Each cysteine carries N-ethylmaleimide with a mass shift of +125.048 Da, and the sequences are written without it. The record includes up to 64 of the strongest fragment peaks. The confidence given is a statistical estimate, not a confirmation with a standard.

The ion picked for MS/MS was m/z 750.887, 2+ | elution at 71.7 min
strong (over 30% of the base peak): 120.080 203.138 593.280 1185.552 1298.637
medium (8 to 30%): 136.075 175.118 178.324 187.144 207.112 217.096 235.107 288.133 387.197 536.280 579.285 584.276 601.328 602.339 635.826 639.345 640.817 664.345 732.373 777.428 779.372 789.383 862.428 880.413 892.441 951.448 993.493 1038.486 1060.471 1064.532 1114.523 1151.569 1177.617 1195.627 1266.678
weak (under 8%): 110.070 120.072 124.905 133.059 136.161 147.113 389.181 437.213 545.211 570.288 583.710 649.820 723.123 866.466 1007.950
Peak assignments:
ion	m/z
H immonium	110.07
F immonium	120.08
y2	203.14
a2	207.11
b2-18	217.10
b2	235.11
b3-18	288.13
b4-18	389.18
HDAI internal	437.21
b11-18(2+)	584.28
b11(2+)	593.28
y6	639.35
b12-18(2+)	640.82
b12(2+)	649.82
b8	862.43
y8	866.47
b10	1114.52
y11-18	1177.62
b11	1185.55
y11	1195.63
y12	1266.68
b12	1298.64
Ranking: {"FSATDLQVHDAILA": 0.99}
Theoretical neutral mass: 1499.7620 Da
Matched intensity: 59%
Bond coverage: 7 of 13

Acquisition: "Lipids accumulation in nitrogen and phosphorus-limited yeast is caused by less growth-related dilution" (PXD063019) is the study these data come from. The study covers Yarrowia lipolytica and Rhodotorula toruloides. The peptides result from digestion with trypsin. Fragmentation: HCD.